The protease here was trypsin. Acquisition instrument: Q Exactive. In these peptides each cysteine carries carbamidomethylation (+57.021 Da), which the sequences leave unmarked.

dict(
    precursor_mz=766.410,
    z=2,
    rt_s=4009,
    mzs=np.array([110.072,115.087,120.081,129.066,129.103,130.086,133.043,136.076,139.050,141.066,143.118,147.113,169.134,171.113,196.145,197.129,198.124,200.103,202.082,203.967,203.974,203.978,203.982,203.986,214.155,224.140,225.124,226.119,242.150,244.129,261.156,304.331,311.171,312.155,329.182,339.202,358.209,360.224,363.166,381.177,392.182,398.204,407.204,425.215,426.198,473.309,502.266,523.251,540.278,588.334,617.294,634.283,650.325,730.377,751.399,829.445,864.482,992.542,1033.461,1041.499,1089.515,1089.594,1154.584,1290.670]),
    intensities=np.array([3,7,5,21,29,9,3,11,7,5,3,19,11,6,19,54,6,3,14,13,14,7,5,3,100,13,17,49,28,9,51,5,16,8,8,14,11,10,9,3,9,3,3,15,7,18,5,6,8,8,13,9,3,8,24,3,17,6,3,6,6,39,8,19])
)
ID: QISNPQIYDLVNK - confident, 99%
PTMs: none; Theoretical neutral mass: 1530.8042 Da; Measured neutral mass: 1530.805 Da; Peptide ends: one end was not made by the enzyme; Order not fixed by the main ion series: Q1-I2
Ion assignments: y(1)-H2O = 129.103, y(1)-NH3 = 130.086, Imm-Y = 136.076, y(1) = 147.113, internal-PQ-CO = 198.124, internal-SN = 202.082, a(2) = 214.155, b(2)-H2O = 224.140, b(2)-NH3 = 225.124, internal-PQ = 226.119, b(2) = 242.150, y(2)-NH3 = 244.129, y(2) = 261.156, b(3)-H2O = 311.171, b(3)-NH3 = 312.155, b(3) = 329.182, internal-PQI = 339.202, y(3) = 360.224, internal-IYD = 392.182, b(4)-H2O = 425.215, b(4)-NH3 = 426.198, y(4) = 473.309, internal-PQIY = 502.266, b(5)-NH3 = 523.251, b(5) = 540.278, y(5) = 588.334, internal-PQIYD = 617.294, b(6)-H2O = 650.325, internal-PQIYDL = 730.377, y(6) = 751.399, y(7) = 864.482, y(8) = 992.542, b(9)-H2O = 1041.499, y(9) = 1089.594, b(10)-H2O = 1154.584, y(11) = 1290.670